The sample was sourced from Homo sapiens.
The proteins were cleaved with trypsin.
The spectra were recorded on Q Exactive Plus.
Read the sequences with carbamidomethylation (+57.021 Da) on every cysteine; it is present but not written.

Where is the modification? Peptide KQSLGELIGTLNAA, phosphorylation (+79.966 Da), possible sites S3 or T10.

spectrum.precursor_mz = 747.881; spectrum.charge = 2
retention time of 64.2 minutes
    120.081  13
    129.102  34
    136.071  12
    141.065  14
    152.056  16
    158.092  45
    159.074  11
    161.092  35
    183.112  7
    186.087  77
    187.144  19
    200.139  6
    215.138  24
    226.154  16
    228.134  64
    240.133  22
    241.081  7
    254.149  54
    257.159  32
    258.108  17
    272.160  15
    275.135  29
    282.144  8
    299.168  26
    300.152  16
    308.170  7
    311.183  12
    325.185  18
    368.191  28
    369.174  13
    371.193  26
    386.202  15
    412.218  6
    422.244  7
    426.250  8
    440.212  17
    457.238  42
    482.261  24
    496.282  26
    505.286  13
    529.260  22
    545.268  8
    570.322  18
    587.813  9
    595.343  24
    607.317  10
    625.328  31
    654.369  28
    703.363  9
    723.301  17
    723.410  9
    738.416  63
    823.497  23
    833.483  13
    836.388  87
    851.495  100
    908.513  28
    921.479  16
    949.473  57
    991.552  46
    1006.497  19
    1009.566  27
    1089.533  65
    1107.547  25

Result: site S3, KQS[+79.9663]LGELIGTLNAA. b7 at 836.388, b8 at 949.473 and b9 at 1006.497 can be matched with the modification on S3, but not with it on T10.

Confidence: 99%
Assignments:
mz,ion
161.092,y2
275.135,y3
257.159,b2
723.301,b6
836.388,b7
949.473,b8
1006.497,b9
1107.547,b10
703.363,b13^2
258.108,y3-17
371.193,y4-17
529.260,y6-17
240.133,b2-17
496.282,b5-98
625.328,b6-98
738.416,b7-98
851.495,b8-98
426.250,b8-98^2
908.513,b9-98
1009.566,b10-98
1089.533,b10-18
505.286,b10-98^2
545.268,b10-18^2
654.369,b13-98^2
921.479,a8
158.092,int NA-28
186.087,int NA
187.144,int TL-28
200.139,int LN-28
215.138,int TL
228.134,int LN
254.149,int IGT-18
272.160,int IGT
282.144,int LGE-18
300.152,int LGE
386.202,int GTLN